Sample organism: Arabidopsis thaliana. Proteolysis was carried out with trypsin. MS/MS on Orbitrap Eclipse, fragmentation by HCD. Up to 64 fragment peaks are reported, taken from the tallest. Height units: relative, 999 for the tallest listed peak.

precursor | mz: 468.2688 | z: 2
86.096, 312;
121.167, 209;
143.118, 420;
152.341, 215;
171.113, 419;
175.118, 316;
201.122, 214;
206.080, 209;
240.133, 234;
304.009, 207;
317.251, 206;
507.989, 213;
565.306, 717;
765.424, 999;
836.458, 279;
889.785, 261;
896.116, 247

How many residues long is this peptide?
8 amino acid residues.

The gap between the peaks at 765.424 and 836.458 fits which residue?
The gap amounts to 71.034; the matching residue is alanine (A) at residue mass 71.037.

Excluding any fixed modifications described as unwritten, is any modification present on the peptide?
None.

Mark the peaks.
ion	m/z
immonium L/I	86.096
a2	143.118
b2	171.113
y1	175.118
internal SI	201.122
b3-H2O	240.133
y4	565.306
y6	765.424
y7	836.458

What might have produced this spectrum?
VASIVYQR, 98%

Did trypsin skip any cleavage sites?
No.